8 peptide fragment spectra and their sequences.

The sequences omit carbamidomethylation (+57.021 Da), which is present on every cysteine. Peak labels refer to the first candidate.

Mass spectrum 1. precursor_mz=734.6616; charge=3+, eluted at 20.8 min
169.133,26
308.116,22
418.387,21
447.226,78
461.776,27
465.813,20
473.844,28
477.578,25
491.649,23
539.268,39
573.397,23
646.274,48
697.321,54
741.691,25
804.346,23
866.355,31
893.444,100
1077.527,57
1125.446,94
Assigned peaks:
  447.226 y8^2+
  539.268 y10^2+
  646.274 b6
  697.321 y6
  866.355 b8
  893.444 y8
  1077.527 y10
  1125.446 b11
Best hit: RGESSEYGSGDPSPVGQYSSR (prob. 90%)
Mods: none; Elemental formula: C90H136N28O37; Theoretical neutral mass: 2200.9621 Da; From protein: Uncharacterized protein (CELE_F54D5.5, Q5FC73); Neutral mass: 2200.963 Da; Order not shown by the fragments: R1-E6, Y7-G8, S9-D11, P12-S13, P14-V15, G16-R21

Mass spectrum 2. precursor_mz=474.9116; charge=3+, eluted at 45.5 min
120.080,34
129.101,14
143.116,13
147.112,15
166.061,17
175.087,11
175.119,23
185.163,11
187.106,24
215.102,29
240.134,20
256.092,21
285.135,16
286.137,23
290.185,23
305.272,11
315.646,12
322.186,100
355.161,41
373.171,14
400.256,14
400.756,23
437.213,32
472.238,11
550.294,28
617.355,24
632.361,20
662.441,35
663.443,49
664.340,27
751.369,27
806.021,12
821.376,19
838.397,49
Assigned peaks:
  120.080 imm F
  175.119 y1
  187.106 a2
  215.102 b2
  286.137 b3
  322.186 y2
  355.161 b4-H2O
  373.171 b4
  437.213 y3
  472.238 b5
  550.294 y4
  664.340 y5
  751.369 y6
  821.376 y7-NH3
  838.397 y7
Best hit: VDASVLSSNLDFR (prob. 99%)
Mods: none; Elemental formula: C61H99N17O22; Theoretical neutral mass: 1421.7151 Da; Neutral mass: 1421.713 Da; Order not shown by the fragments: V1-D2

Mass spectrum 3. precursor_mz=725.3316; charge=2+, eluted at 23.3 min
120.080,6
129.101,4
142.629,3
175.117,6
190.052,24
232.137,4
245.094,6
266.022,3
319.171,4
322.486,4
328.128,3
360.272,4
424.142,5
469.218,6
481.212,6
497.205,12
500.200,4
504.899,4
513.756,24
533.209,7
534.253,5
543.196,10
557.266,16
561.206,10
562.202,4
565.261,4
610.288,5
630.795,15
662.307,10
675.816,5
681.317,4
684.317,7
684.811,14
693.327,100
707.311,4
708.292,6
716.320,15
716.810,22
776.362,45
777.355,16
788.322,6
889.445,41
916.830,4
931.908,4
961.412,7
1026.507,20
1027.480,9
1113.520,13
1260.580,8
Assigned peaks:
  120.080 imm F
  175.117 y1
  190.052 b1
  232.137 y2
  319.171 y3
  424.142 b3
  513.756 y9^2+
  533.209 a4
  534.253 y5
  543.196 b4-H2O
  557.266 y10^2+
  561.206 b4
  610.288 b5-CH4SO
  630.795 y11^2+
  662.307 y6
  693.327 parent-CH4SO^2+
  716.320 parent-H2O^2+
  716.810 parent-NH3^2+
  776.362 y7
  788.322 b6
  889.445 y8
  1026.507 y9
  1113.520 y10
  1260.580 y11
Best hit: [Acetyl]-M[Oxidation]FSHLNQNTSGR (prob. 99%)
Mods: acetylation on the N-terminus and oxidation on M1; Elemental formula: C59H92N20O21S; Theoretical neutral mass: 1448.6467 Da; From protein: Nucleoporin NUP35 (npp-19, Q09601); Neutral mass: 1448.649 Da; Order not shown by the fragments: N8-T9

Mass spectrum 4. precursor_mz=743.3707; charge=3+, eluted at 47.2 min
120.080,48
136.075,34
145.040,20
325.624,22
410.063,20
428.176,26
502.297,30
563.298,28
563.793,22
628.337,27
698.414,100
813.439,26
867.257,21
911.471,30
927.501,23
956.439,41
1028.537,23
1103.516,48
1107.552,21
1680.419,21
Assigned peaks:
  120.080 imm F
  136.075 imm Y
  428.176 internal PTND
  502.297 y4
  563.298 y10^2+
  698.414 y6
  813.439 y7
  927.501 y8
  956.439 b9
  1028.537 y9
  1103.516 b10
Best hit: YEAGDHLAVFPTNDPVLVDR (prob. 90%)
Mods: none; Elemental formula: C100H150N26O32; Theoretical neutral mass: 2227.0909 Da; From protein: NADPH--cytochrome P450 reductase (emb-8, Q09590); Neutral mass: 2227.090 Da; Order not shown by the fragments: Y1-V9, P15-V16, L17-R20

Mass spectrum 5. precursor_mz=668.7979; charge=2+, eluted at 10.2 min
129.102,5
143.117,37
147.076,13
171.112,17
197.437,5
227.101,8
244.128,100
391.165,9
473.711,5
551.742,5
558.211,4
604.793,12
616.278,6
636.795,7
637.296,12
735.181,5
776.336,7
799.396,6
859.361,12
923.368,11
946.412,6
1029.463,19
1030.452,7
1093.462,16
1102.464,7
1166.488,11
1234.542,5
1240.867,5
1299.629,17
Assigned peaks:
  143.117 a2
  147.076 y1
  171.112 b2
  227.101 y2-NH3
  244.128 y2
  391.165 y3
  473.711 b9^2+
  636.795 parent-CH4SO^2+
  799.396 b8
  946.412 b9
  1029.463 b10-CH4SO
  1093.462 b10
  1166.488 y10
Best hit: AVGGEKQEM[Oxidation]M[Oxidation]PQ (prob. 90%)
Mods: oxidation on M9 and oxidation on M10; Elemental formula: C53H89N15O21S2; Theoretical neutral mass: 1335.5799 Da; From protein: T-complex protein 1 subunit gamma (cct-3, Q9N4J8); Neutral mass: 1335.581 Da; Order not shown by the fragments: A1-V2, G3-E8

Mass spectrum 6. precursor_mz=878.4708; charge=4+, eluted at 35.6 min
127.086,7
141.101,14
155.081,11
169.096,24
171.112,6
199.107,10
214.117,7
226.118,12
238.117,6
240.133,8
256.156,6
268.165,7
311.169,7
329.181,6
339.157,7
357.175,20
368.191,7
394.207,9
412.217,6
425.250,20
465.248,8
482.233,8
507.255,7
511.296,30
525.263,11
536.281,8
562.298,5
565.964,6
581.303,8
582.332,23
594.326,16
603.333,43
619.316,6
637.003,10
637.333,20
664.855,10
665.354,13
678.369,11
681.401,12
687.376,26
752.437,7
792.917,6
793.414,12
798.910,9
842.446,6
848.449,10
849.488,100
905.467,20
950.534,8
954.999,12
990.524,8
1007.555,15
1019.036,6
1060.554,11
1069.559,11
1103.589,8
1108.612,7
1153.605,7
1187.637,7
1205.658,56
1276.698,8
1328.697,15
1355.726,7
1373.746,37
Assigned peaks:
  127.086 a2
  141.101 internal PA-CO
  155.081 b2
  169.096 internal PA
  171.112 internal VA
  199.107 internal TP
  214.117 internal NV
  226.118 b3
  240.133 internal APA
  256.156 y5^2+
  268.165 internal PAV
  311.169 internal APAA
  329.181 internal VAGT
  357.175 internal PTGT
  368.191 internal PAAQ
  394.207 b5
  412.217 internal PAAAT
  425.250 y9^2+
  465.248 b6
  482.233 internal PGNVN
  511.296 y5
  525.263 internal PAPTGT
  536.281 b7
  581.303 internal PGNVNV
  582.332 y6
  594.326 y13-H2O^2+
  603.333 y13^2+
  619.316 b8-H2O
  637.333 b8
  664.855 b15^2+
  665.354 b15^2+ iso1
  678.369 y15-H2O^2+
  681.401 y7
  687.376 y15^2+
  752.437 y8
  792.917 y18-H2O^2+
  793.414 y18-NH3^2+
  798.910 b18^2+
  842.446 y19-H2O^2+
  848.449 b19^2+
  849.488 y9
  905.467 b20^2+
  950.534 y10
  954.999 b21^2+
  990.524 b22^2+
  1007.555 y11
  1019.036 b23^2+
  1060.554 b24-H2O^2+
  1069.559 b24^2+
  1108.612 y12
  1153.605 b26^2+
  1187.637 y13-H2O
  1205.658 y13
  1276.698 y14
  1328.697 b15
  1355.726 y15-H2O
  1373.746 y15
Best hit: GPAPAAATPARPAAQPGNVNVAGTPAPTGTPAVAPAAPR (prob. 98%)
Mods: none; Elemental formula: C153H248N48O47; Theoretical neutral mass: 3509.8491 Da; From protein: 26S proteasome non-ATPase regulatory subunit 2 (rpn-1, Q9GZH5); Neutral mass: 3509.854 Da; Order not shown by the fragments: G1-P2, P4-A5, P9-Q15, P16-N18, P35-R39

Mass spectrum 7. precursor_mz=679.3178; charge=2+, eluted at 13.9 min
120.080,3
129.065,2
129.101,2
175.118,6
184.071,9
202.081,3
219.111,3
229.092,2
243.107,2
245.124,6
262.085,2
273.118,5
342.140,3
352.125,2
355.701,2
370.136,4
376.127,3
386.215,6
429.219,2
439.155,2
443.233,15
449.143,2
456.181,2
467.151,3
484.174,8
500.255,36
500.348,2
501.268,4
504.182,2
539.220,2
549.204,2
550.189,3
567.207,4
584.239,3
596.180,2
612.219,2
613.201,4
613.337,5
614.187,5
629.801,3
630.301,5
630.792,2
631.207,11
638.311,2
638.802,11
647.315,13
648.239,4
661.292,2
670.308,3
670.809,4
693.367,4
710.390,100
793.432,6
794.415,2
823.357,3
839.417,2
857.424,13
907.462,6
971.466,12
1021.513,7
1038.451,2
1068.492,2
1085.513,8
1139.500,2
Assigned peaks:
  129.065 internal GA
  175.118 y1
  184.071 b3-H2O
  202.081 b3
  229.092 internal NN
  243.107 internal GAN
  245.124 a4
  262.085 internal NM[Oxidation]
  273.118 b4
  355.701 y7^2+
  370.136 b5-NH3
  376.127 internal NNM[Oxidation]
  386.215 y3
  429.219 y8^2+
  443.233 y4
  484.174 b6-NH3
  500.255 y5
  584.239 b7-CH4SO
  613.337 y6
  631.207 b7-NH3
  647.315 parent-CH4SO^2+
  648.239 b7
  670.308 parent-H2O^2+
  670.809 parent-NH3^2+
  693.367 y7-NH3
  710.390 y7
  793.432 y8-CH4SO
  857.424 y8
  971.466 y9
  1021.513 y10-CH4SO
  1068.492 y10-NH3
  1085.513 y10
Best hit: GSGANNM[Oxidation]PLGGPNR (prob. 99%)
Mods: oxidation on M7; Elemental formula: C53H88N20O20S; Theoretical neutral mass: 1356.6204 Da; From protein: RRM domain-containing protein (rnp-5, Q21155); Neutral mass: 1356.621 Da; Order not shown by the fragments: G1-G3, P12-N13

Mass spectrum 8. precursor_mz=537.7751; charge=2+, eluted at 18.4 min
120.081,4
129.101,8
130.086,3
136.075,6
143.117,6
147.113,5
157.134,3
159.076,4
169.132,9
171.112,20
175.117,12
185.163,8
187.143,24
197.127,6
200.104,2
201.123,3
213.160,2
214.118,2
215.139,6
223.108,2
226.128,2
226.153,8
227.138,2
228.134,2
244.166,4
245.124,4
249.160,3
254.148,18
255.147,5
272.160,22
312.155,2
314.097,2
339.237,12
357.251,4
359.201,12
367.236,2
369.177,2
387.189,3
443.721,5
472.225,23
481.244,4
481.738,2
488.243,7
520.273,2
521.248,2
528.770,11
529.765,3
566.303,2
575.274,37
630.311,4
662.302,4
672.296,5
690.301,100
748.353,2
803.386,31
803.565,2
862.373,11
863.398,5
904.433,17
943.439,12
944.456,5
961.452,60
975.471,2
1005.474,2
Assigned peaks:
  143.117 a2
  159.076 internal GT
  171.112 b2
  175.117 y1
  187.143 internal TI-CO
  197.127 internal TI-H2O
  215.139 internal TI
  244.166 a3
  254.148 b3-H2O
  272.160 b3
  359.201 y3
  367.236 b4-H2O
  472.225 y9-H2O^2+
  488.243 y4
  528.770 parent-H2O^2+
  575.274 y5
  672.296 y6-H2O
  690.301 y6
  904.433 y8
  943.439 y9-H2O
  961.452 y9
Best hit: IGTIDSESPR (prob. 99%)
Mods: none; Elemental formula: C44H75N13O18; Theoretical neutral mass: 1073.5353 Da; From protein: Actin-like protein C08B11.6 (arp-6, Q09443); Neutral mass: 1073.536 Da; Order not shown by the fragments: S8-P9

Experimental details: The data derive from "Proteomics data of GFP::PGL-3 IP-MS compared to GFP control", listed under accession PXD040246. The sample was obtained from Caenorhabditis elegans. Immunoprecipitation-mass spectrometry was used to identify protein components of PGL granules in heat-stressed Caenorhabditis elegans embryos. GFP::PGL-3 was pulled down with GFP-Trap beads from extracts of embryos grown at 26 °C and compared with a GFP-only control pull-down. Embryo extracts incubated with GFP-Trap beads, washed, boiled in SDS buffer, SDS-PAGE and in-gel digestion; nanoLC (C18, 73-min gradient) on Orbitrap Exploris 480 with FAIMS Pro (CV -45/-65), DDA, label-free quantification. The digesting enzyme was trypsin. Data were collected with HCD fragmentation on Orbitrap Exploris 480.